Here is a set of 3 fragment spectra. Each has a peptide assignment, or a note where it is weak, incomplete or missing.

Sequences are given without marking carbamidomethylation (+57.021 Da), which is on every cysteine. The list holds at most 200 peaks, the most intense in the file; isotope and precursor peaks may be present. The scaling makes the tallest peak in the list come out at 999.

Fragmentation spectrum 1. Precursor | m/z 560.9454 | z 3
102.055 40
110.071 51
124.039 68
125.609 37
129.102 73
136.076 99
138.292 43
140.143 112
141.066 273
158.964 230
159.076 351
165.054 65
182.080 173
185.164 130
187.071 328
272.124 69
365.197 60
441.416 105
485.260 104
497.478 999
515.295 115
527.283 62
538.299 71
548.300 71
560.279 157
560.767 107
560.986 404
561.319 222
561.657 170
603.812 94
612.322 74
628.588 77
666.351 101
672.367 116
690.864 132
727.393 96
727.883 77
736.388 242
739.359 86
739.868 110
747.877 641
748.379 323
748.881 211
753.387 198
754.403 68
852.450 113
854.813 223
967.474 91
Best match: GEN[+0.9840]GVQKDVSQRSIY
Reliability: 85%
Other candidates: none found
Modified residues: deamidation on N3
Calculated mass: 1679.8115 Da
Explained intensity: 40%
Taxon: Homo sapiens
Fragment annotation:
Imm-E: 102.055
Imm-Y: 136.076
a2+: 159.076
y1+: 182.080
b2+: 187.071
internal N[+0.9840]GV: 272.124
y4+: 538.299
y9++: 548.300
y10-NH3++: 603.812
y10++: 612.322
y5+: 666.351
y13-NH3++: 739.359
y13++: 747.877
y13++ iso1: 748.379
y13++ iso2: 748.881
y6+: 753.387
y7+: 852.450
y8+: 967.474

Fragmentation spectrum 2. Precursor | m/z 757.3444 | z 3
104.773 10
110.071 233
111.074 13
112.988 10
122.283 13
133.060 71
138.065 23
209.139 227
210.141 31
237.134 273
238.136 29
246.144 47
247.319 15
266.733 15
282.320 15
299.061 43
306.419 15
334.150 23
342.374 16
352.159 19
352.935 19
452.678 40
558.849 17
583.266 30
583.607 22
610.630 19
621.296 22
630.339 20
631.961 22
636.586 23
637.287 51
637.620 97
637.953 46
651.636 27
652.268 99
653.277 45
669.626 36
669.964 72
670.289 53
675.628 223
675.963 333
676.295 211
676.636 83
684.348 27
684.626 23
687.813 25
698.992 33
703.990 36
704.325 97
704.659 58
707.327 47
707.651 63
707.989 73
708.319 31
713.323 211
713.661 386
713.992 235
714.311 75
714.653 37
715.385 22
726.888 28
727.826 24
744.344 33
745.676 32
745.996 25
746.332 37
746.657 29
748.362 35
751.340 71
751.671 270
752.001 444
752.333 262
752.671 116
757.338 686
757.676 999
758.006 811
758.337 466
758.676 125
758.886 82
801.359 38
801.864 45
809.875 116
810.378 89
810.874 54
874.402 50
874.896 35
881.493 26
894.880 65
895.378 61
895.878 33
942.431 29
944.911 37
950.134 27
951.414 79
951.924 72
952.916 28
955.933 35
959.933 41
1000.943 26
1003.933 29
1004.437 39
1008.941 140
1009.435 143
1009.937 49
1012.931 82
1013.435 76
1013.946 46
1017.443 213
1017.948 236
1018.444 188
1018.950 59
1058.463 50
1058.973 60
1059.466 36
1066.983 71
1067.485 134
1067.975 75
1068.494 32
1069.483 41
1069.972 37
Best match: HVDANDHDQSRKSQQYDLN
Reliability: 90%
Other candidates: none found
Modified residues: none
Calculated mass: 2269.0108 Da
Explained intensity: 64%
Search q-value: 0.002
Taxon: Homo sapiens
Fragment annotation:
Imm-H: 110.071
Imm-H iso1: 111.074
y1+: 133.060
a2+: 209.139
a2+ iso1: 210.141
b2+: 237.134
b2+ iso1: 238.136
y2+: 246.144
b3-H2O+: 334.150
b3+: 352.159
b8++: 452.678
b6+: 652.268
b6+ iso1: 653.277
precursor-H2O+++: 751.340
precursor-NH3+++: 751.671
precursor-NH3+++ iso1: 752.001
precursor-NH3+++ iso2: 752.333
precursor-NH3+++ iso3: 752.671
precursor+++: 757.338
precursor+++ iso1: 757.676
precursor+++ iso2: 758.006
precursor+++ iso3: 758.337
b14-NH3++: 801.359
b14-NH3++ iso1: 801.864
b14++: 809.875
b14++ iso1: 810.378
b14++ iso2: 810.874
y16-NH3++: 951.414
y16-NH3++ iso1: 951.924
y16++: 959.933
b17-H2O++: 1003.933
b17-NH3++: 1004.437
y17-NH3++: 1008.941
y17-NH3++ iso1: 1009.435
y17-NH3++ iso2: 1009.937
b17++: 1012.931
b17++ iso1: 1013.435
y17++: 1017.443
y17++ iso1: 1017.948
y17++ iso2: 1018.444
y17++ iso3: 1018.950
y18-NH3++: 1058.463
y18-NH3++ iso1: 1058.973
y18-NH3++ iso2: 1059.466
y18++: 1066.983
y18++ iso1: 1067.485
b18++: 1069.483

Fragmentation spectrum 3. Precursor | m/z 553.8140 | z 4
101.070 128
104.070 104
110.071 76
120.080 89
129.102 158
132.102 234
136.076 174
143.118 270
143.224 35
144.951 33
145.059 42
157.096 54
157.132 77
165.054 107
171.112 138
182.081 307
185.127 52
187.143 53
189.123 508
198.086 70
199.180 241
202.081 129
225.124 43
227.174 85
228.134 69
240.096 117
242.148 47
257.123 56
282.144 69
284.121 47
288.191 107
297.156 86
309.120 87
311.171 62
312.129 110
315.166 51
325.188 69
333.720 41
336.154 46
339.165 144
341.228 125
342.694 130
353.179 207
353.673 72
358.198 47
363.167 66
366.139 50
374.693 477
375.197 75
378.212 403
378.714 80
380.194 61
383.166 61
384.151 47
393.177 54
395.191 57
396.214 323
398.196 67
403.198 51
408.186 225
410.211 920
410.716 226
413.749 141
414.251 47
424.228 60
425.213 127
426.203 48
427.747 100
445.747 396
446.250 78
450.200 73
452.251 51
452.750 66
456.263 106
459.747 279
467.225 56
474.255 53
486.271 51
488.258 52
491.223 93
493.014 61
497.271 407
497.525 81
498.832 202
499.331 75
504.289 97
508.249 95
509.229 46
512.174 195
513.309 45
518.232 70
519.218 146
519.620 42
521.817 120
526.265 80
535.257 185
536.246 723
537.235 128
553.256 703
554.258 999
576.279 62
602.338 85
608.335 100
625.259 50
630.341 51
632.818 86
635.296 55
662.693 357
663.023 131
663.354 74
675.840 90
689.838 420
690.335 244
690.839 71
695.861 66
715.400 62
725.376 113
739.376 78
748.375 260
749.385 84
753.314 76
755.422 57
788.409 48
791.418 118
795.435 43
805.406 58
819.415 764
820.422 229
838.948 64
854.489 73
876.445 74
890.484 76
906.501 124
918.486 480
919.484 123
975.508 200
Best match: ALRYPM[+15.9949]AVGLNKGHKVTKNV
Reliability: 75%
Other candidates: ALRYP[+15.9949]MAVGLNKGHKVTKNV, probability 10%
The site of the modification is ambiguous.
Taxon: Homo sapiens
Fragment annotation, assuming the first:
Imm-H: 110.071
Imm-Y: 136.076
a2+: 157.132
b2+: 185.127
internal AVG: 228.134
b3+: 341.228
b6++: 374.693
b6++ iso1: 375.197
b7++: 410.211
b7++ iso1: 410.716
b8++: 459.747
b4-H2O+: 486.271
b9++: 488.258
b4+: 504.289
b6+: 748.375
b6+ iso1: 749.385
b7-CH4SO+: 755.422
a7+: 791.418
b7+: 819.415
b7+ iso1: 820.422
b8-CH4SO+: 854.489
a8+: 890.484
b8+: 918.486
b8+ iso1: 919.484
b9+: 975.508

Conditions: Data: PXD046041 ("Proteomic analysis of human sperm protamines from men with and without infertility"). The sample under study is from Homo sapiens. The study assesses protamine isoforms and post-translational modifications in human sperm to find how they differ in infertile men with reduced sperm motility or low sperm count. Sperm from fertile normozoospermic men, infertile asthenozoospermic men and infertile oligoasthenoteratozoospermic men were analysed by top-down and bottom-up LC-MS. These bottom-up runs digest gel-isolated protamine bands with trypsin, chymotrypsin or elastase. The protease used was chymotrypsin. Instrument for these spectra: Orbitrap Fusion Lumos.